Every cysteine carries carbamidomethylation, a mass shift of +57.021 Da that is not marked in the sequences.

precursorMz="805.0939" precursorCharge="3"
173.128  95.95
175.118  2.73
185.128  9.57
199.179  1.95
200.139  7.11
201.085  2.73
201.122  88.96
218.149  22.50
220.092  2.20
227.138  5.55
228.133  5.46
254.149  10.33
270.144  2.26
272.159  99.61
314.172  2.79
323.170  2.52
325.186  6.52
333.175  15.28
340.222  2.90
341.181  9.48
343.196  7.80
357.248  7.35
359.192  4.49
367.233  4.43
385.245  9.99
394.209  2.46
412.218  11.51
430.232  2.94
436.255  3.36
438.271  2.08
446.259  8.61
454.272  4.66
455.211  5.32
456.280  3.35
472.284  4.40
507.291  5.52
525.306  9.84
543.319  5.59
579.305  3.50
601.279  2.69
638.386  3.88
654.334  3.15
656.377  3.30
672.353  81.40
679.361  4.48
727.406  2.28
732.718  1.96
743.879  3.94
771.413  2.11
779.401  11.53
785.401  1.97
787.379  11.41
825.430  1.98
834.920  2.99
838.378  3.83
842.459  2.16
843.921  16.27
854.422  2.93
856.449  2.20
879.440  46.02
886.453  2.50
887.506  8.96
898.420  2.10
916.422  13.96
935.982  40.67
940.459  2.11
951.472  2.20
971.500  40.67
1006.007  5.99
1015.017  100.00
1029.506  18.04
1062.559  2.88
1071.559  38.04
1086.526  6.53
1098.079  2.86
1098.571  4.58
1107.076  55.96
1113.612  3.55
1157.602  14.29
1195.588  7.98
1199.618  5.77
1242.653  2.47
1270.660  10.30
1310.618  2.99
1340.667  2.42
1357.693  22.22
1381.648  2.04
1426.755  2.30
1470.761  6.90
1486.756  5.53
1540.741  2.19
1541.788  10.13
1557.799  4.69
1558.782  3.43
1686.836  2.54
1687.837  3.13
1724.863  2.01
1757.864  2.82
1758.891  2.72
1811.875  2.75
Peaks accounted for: y2 (218.149) | y3 (333.175) | y4 (446.259) | y6 (672.353) | y7 (787.379) | y8 (916.422) | y9 (1029.506) | y10 (1157.602) | y10^2+ (579.305) | y12^2+ (679.361) | y13 (1486.756) | y13^2+ (743.879) | y14 (1557.799) | y14^2+ (779.401) | y15 (1686.836) | y15^2+ (843.921) | y16 (1757.864) | y16^2+ (879.440) | y17^2+ (935.982) | y18^2+ (971.500) | y19^2+ (1015.017) | y20^2+ (1071.559) | y21^2+ (1107.076) | b2 (201.122) | b3 (272.159) | b4 (385.245) | b21^2+ (1098.571) | y2-18 (200.139) | y15-18^2+ (834.920) | y19-18^2+ (1006.007) | y20-18^2+ (1062.559) | y21-18^2+ (1098.079) | b3-18 (254.149) | b4-18 (367.233) | b6-18 (525.306) | b7-18 (638.386) | a2 (173.128) | a4 (357.248) | internal LA (185.128) | internal AE (201.085) | internal LAE (314.172) | internal ALSA (343.196) | internal IEDP (455.211) | y15 isotope (1687.837)
Possible sequences:
- SLALSALAEAESLKIEDPEIDAK, firm
Formula: C105H177N25O39; Matched intensity: 80%; Backbone bonds with an ion: 18 of 22; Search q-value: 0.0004; Precursor neutral mass: 2412.260 Da; Order taken from the database: S1-L2, S12-L13, P18-E19, A22-K23

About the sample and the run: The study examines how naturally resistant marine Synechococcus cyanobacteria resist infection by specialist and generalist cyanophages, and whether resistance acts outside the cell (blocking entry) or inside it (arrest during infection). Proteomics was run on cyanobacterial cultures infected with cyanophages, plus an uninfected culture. Recorded for this sample: organism: Synechococcus; treatment: cyanophage infection. For digestion, trypsin was used. Acquisition: HCD on Q Exactive.